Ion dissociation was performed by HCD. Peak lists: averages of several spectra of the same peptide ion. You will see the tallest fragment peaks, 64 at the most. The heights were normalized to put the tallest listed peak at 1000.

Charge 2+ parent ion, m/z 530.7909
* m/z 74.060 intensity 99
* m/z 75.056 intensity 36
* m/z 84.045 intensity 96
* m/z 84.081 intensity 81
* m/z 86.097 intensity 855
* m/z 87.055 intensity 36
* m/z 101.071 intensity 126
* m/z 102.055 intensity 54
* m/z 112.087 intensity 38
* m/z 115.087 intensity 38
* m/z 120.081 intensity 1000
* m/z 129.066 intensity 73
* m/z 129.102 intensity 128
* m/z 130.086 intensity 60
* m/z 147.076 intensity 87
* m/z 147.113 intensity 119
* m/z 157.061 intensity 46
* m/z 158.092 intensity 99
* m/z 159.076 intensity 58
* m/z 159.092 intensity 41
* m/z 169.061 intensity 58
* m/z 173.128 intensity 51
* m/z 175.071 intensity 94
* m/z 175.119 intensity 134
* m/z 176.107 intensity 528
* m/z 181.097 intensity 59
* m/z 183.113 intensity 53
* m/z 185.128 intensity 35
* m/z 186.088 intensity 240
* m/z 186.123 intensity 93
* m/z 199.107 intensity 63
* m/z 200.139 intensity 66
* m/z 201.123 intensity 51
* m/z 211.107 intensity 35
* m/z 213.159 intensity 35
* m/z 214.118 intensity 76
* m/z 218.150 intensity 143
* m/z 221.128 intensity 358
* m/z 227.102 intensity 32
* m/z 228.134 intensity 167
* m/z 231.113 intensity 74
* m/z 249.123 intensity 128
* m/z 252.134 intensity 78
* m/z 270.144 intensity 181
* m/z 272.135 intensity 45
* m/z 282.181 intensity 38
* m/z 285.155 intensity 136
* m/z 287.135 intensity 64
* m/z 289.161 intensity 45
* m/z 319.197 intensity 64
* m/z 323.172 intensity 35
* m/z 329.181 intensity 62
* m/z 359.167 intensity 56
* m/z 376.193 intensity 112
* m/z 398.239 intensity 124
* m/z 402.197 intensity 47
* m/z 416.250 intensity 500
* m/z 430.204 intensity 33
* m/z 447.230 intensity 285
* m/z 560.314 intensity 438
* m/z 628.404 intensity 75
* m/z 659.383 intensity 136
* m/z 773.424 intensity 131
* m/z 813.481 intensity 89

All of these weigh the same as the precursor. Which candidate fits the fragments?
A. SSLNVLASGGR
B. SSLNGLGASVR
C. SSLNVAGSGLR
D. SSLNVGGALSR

Answer: A, SSLNVLASGGR.

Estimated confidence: 99%
Labelled peaks: 175.12 y1, 289.16 y3, 376.19 y4, 447.23 y5, 560.31 y6, 659.38 y7, 773.42 y8, 175.07 b2, 402.20 b4, 158.09 y1-NH3, 272.14 y3-NH3, 359.17 y4-NH3, 430.20 y5-NH3, 157.06 b2-H2O, 270.14 b3-H2O, 147.08 a2, 329.18 internal LASG, 398.24 internal NVLA, 86.10 Imm-L/I, 87.06 Imm-N, 112.09 Imm-R-NH3